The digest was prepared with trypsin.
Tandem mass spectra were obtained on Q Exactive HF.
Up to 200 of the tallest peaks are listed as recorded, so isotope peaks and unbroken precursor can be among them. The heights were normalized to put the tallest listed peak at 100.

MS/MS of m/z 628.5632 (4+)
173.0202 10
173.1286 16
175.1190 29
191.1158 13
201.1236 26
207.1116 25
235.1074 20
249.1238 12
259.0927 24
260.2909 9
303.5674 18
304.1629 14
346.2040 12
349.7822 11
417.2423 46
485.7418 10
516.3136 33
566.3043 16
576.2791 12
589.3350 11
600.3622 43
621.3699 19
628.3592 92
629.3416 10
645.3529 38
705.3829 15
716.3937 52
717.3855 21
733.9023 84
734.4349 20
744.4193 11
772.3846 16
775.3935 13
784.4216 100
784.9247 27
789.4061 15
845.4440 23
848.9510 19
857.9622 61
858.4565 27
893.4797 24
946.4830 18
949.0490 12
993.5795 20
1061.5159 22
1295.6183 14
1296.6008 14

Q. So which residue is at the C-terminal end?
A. Arginine (R).

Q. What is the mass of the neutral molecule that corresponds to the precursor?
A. The neutral mass is 2510.224 Da, from (m/z − 1.00728) × 4.

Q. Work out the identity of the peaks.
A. [(175.1190, "y1"), (304.1629, "y2"), (417.2423, "y3"), (516.3136, "y4"), (645.3529, "y5"), (716.3937, "y6"), (845.4440, "y7"), (946.4830, "y8"), (1061.5159, "y9"), (1295.6183, "y11"), (259.0927, "b2"), (772.3846, "b7")]

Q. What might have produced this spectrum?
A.
1) EEIFGPVMSILSFDTEAEVLER | 99%

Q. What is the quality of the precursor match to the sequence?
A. Calc. m/z 628.5635, error -0.5 ppm.

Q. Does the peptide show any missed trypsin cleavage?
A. Zero.